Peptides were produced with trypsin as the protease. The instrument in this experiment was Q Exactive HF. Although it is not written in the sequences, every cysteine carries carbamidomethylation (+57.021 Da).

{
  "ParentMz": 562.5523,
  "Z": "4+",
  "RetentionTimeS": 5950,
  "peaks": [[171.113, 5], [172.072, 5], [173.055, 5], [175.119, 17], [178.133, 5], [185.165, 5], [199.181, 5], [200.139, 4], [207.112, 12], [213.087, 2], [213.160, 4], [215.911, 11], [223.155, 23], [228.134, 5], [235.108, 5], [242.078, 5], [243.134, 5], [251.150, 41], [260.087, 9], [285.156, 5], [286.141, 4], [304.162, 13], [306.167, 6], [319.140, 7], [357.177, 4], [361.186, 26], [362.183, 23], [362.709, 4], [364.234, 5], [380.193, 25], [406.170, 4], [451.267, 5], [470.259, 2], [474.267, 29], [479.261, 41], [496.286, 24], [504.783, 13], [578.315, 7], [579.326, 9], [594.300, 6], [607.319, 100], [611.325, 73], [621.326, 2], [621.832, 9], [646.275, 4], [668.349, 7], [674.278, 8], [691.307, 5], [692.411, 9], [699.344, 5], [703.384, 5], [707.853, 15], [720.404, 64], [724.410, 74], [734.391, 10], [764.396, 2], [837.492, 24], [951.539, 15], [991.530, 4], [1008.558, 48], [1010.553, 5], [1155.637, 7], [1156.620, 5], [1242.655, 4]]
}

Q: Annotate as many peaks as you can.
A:
| m/z | ion |
|---|---|
| 175.119 | y1 |
| 304.162 | y2 |
| 361.186 | y3 |
| 474.267 | y4 |
| 611.325 | y5 |
| 306.167 | y5++ |
| 724.410 | y6 |
| 362.709 | y6++ |
| 837.492 | y7 |
| 951.539 | y8 |
| 1008.558 | y9 |
| 504.783 | y9++ |
| 578.315 | y10++ |
| 1242.655 | y11 |
| 621.832 | y11++ |
| 707.853 | y13++ |
| 764.396 | y14++ |
| 251.150 | b2 |
| 380.193 | b3 |
| 479.261 | b4 |
| 607.319 | b5 |
| 720.404 | b6 |
| 594.300 | y5-NH3 |
| 991.530 | y9-NH3 |
| 699.344 | y13-NH3++ |
| 362.183 | b3-H2O |
| 223.155 | a2 |
| 451.267 | a4 |
| 579.326 | a5 |
| 692.411 | a6 |
| 171.113 | LG internal |
| 172.072 | GN internal |
| 173.055 | GD internal |
| 200.139 | VQ-CO internal |
| 207.112 | SF-CO internal |
| 228.134 | VQ internal |
| 235.108 | SF internal |
| 242.078 | GDS-H2O internal |
| 243.134 | IE internal |
| 260.087 | GDS internal |
| 285.156 | GNI internal |
| 286.141 | LGD internal |
| 319.140 | FGN internal |
| 357.177 | EVQ internal |
| 364.234 | IIH internal |
| 406.170 | SFGN internal |
| 470.259 | IEVQ internal |

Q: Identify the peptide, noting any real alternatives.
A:
* HIEVQILGDSFGNIIHLGER | 0.99